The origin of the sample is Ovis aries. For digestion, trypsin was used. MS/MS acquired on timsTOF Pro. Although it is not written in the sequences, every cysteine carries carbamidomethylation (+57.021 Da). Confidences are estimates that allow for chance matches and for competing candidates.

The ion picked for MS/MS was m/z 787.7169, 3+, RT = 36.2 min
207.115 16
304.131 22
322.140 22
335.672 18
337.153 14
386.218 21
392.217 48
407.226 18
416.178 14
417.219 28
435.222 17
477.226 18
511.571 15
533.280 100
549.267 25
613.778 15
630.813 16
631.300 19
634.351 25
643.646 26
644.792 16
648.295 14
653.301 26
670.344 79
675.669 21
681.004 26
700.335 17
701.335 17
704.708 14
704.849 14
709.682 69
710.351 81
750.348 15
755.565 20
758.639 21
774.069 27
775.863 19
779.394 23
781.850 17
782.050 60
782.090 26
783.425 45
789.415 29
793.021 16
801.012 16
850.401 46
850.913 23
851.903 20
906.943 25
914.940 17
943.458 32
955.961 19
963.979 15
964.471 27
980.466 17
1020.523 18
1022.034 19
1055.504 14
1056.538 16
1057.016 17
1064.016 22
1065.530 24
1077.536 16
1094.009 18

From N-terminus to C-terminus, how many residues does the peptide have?
A total of 20 residues.

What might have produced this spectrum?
{"SFSLNLGKDDNNLCLHFNPR": 0.99}

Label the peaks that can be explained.
386.218 = y3 | 533.280 = y4 | 670.344 = y5 | 335.672 = y5^2+ | 783.425 = y6 | 392.217 = y6^2+ | 943.458 = y7 | 1056.538 = y8 | 700.335 = y11^2+ | 850.401 = y14^2+ | 906.943 = y15^2+ | 963.979 = y16^2+ | 1020.523 = y17^2+ | 1064.016 = y18^2+ | 709.682 = y18^3+ | 322.140 = b3 | 435.222 = b4 | 549.267 = b5 | 1077.536 = b10 | 653.301 = b12^2+ | 914.940 = b16^2+ | 1094.009 = b19^2+ | 1055.504 = y18-NH3^2+ | 304.131 = b3-H2O | 417.219 = b4-H2O | 644.792 = b12-NH3^2+ | 701.335 = b13-NH3^2+ | 207.115 = a2 | 407.226 = a4 | 782.050 = prec-NH3^3+ | 416.178 = int(GKDD)